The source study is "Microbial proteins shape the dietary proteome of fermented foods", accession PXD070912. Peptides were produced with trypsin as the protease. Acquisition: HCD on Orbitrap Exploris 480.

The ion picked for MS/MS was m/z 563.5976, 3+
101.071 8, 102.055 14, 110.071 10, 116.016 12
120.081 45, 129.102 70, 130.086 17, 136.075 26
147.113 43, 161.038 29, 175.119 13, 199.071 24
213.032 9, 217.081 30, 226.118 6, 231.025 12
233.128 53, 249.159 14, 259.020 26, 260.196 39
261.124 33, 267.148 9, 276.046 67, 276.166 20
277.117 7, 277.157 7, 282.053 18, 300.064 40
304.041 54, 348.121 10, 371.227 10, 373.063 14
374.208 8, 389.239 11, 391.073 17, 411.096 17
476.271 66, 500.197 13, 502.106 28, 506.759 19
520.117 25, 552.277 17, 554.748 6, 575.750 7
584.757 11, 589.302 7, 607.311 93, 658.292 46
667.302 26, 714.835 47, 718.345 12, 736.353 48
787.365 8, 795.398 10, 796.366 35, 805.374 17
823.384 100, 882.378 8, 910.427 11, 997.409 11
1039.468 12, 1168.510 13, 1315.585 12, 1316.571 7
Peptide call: PYIFEEDKDFETR (prob. 99%)
Calculated monoisotopic mass: 1687.7730 Da
Precursor mass error: -1.2 ppm
Matched intensity: 30%
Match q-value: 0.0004
Specificity: one end was not made by the enzyme
Residues whose order the peaks leave open: F10-E11
Peak annotations: immonium E = 102.055, immonium F = 120.081, immonium Y = 136.075, y1 = 175.119, a2 = 233.128, b2 = 261.124, y2 = 276.166, b3 = 374.208, y4 = 552.277, y9-H2O²⁺ = 575.750, y9²⁺ = 584.757, y10²⁺ = 658.292, y5 = 667.302, y11²⁺ = 714.835, y12-H2O²⁺ = 787.365, y6 = 795.398, y12²⁺ = 796.366, y7 = 910.427, y8 = 1039.468, y9 = 1168.510, y10 = 1315.585